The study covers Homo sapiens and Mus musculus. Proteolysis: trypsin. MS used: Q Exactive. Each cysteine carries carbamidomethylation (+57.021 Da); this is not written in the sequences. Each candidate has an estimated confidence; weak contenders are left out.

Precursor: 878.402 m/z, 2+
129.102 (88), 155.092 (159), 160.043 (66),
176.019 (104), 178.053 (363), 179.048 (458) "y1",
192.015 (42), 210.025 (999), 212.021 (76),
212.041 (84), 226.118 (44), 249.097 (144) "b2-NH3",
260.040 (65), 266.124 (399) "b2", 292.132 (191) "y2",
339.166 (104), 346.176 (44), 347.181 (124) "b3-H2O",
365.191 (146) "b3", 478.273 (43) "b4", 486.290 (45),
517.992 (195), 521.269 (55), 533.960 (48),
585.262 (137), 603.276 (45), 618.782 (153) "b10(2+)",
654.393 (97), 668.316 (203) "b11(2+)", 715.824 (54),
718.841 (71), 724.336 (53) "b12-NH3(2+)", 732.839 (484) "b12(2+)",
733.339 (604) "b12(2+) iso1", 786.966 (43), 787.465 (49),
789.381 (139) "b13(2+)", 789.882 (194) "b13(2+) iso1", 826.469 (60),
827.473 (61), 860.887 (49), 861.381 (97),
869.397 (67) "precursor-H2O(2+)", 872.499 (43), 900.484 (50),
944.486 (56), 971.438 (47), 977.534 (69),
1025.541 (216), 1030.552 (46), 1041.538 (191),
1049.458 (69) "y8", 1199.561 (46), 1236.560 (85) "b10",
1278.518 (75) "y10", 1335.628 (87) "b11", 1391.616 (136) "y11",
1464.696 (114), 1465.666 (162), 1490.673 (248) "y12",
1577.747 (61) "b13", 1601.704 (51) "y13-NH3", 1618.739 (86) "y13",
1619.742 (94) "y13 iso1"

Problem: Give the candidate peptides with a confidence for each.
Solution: HQVLNDRDEEVELC
Match confidence: 99%

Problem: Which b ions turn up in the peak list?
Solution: b2, b3, b4, b10, b11, b12 and b13.

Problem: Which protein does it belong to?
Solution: Clustered mitochondria protein homolog (CLUH, O75153, Homo sapiens), residues 533 to 546.

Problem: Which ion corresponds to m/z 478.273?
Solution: The peak at m/z 478.273 is b4: the first 4 residues (HQVL), charge 1+.

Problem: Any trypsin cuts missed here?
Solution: 1, namely after R7.